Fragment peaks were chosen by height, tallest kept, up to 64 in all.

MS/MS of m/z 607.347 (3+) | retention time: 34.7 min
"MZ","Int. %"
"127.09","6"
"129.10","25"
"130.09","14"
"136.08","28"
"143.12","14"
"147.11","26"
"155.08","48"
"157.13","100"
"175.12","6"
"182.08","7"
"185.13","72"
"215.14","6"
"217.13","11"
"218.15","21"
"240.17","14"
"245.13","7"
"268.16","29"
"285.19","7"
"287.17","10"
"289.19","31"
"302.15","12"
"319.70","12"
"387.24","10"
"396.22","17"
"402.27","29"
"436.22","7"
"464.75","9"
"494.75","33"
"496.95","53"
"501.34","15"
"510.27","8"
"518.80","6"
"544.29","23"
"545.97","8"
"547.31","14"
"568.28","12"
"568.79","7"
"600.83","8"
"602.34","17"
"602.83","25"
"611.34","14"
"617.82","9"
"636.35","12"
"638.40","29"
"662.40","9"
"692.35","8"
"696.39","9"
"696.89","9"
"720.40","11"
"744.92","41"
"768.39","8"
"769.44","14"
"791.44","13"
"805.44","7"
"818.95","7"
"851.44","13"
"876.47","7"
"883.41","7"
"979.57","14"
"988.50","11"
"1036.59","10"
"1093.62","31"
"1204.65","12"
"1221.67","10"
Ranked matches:
1) AIFPGIQGGPLMHVIAAK - 0.99
Formula: C85H138N22O20S
Explained intensity: 70%
Cleavages seen: 14 of 17
Order not shown by the fragments: A1-I2, G5-I6, P10-L11
Annotation:
internal PG-CO	127.09
y1-H2O+	129.10
y1-NH3+	130.09
y1+	147.11
internal PG	155.08
a2+	157.13
b2+	185.13
internal FP-CO	217.13
y2+	218.15
internal FP	245.13
internal PGI	268.16
y3+	289.19
internal FPG	302.15
y6++	319.70
internal PGIQ	396.22
y4+	402.27
y15+++	496.95
y5+	501.34
internal PGIQGG	510.27
y10++	518.80
y16+++	545.97
y11++	547.31
y12-NH3++	602.83
y12++	611.34
y6+	638.40
y14++	696.39
y14++ 13C	696.89
y15++	744.92
y7+	769.44
y9+	979.57
y10+	1036.59
y11+	1093.62
y12-NH3+	1204.65
y12+	1221.67

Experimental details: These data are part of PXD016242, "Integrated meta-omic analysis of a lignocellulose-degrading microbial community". Sample details: organism: SEM1b microbial consortium (Ruminiclostridium thermocellum, Coprothermobacter proteolyticus, Methanothermobacter thermautotrophicus and others); material: cells from culture; medium: spruce cellulose medium; time: 18 h. Proteins were subjected to digestion with trypsin. Peptides were fragmented with HCD and the spectra were recorded on Q Exactive.